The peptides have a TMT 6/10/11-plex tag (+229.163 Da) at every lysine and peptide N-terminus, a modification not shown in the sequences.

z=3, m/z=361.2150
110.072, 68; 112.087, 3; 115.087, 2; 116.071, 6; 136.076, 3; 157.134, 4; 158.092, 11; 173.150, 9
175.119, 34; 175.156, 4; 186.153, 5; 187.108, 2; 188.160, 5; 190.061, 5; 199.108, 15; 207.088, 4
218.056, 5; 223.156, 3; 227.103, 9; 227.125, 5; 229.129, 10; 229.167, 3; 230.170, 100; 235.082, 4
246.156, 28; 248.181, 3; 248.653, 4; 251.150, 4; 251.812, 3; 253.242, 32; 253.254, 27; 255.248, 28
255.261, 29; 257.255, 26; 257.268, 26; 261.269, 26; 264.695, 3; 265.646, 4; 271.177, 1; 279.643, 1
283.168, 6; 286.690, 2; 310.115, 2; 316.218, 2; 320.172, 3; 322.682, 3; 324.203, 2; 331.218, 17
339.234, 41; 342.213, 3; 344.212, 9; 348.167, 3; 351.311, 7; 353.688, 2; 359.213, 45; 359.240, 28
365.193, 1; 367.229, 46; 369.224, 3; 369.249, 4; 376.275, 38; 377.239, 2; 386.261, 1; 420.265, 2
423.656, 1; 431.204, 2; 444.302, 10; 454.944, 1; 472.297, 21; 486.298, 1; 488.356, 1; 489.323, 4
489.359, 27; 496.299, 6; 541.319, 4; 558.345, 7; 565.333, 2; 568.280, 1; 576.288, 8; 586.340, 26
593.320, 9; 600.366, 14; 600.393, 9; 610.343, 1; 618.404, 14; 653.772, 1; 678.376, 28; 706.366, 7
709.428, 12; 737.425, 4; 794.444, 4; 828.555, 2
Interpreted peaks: y1 at 175.119, y2 at 246.156, y3 at 359.240, y4 at 496.299, y4²⁺ at 248.653, y5 at 610.343, b1 at 359.213, b2 at 472.297, b3 at 586.340, y1-NH3 at 158.092, y2-NH3 at 229.129, y3-NH3 at 342.213, y5-NH3 at 593.320, b4-NH3 at 706.366, b4-NH3²⁺ at 353.688, a1 at 331.218, a2 at 444.302, a3 at 558.345, precursor²⁺ at 541.319, internal LNH at 365.193, immonium H at 110.072, immonium R-NH3 at 112.087, whole tag at 230.170
Best match: ELNHLAR [very high, 99%]
Formula: C44[13C]4H81N14[15N]O13 | Backbone bonds with an ion: 6 of 6 | Taxon: Pisum sativum | Precursor neutral mass: 1080.623 Da

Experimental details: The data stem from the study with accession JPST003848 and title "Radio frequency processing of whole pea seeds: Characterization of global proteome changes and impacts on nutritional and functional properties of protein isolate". The sample was taken from Lathyrus oleraceus subsp. oleraceus. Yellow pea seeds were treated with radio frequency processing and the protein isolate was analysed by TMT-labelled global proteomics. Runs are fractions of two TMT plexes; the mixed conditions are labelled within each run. Experimental condition: material: seed protein isolate. Proteins were digested with trypsin. Note that the instrument was Q Exactive.